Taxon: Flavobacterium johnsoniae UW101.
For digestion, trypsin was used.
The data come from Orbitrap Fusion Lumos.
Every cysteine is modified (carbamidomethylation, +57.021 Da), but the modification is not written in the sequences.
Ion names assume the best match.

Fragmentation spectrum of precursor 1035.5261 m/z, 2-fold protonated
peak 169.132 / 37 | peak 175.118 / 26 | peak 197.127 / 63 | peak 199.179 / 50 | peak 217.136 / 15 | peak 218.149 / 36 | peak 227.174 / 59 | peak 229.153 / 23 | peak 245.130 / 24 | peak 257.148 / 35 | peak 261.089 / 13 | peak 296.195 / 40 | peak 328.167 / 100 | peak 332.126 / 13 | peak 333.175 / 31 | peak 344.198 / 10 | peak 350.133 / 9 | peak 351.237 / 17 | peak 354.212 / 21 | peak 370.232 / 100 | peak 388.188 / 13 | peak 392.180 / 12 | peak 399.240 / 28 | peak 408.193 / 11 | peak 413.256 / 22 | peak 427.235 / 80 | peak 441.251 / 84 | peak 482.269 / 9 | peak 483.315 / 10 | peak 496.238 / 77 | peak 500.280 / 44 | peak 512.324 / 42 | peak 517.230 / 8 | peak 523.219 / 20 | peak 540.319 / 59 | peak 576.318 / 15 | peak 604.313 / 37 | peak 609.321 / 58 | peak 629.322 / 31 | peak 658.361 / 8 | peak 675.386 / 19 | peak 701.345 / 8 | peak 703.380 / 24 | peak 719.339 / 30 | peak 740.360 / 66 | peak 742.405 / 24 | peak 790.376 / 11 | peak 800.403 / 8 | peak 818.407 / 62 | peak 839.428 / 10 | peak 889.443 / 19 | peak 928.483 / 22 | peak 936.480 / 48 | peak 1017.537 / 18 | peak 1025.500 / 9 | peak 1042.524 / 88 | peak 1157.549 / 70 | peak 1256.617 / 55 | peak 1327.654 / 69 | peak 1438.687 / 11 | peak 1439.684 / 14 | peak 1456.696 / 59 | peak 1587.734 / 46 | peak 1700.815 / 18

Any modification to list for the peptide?
Yes. To report: methylation on E3.

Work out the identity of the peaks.
y1 at 175.118; a2 at 199.179; b2 at 227.174; MEA internal at 332.126; y3-NH3 at 354.212; b3 at 370.232; E(me)LM internal at 388.188; y4-H2O at 482.269; b4 at 483.315; y4 at 500.280; E(me)LME internal at 517.230; y5 at 629.322; y6 at 742.405; y7 at 928.483; y8-NH3 at 1025.500; y8 at 1042.524; y9 at 1157.549; y10 at 1256.617; y11 at 1327.654; y12-H2O at 1438.687; y12-H2O 13C at 1439.684; y12 at 1456.696; y13 at 1587.734; y14 at 1700.815

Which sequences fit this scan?
IIE(me)LMEAVDNWIEEPVR
How sure: 0.90

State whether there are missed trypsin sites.
Zero.

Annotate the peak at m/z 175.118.
You are looking at y1 at m/z 175.118, which corresponds to the last residue (R), charge 1+.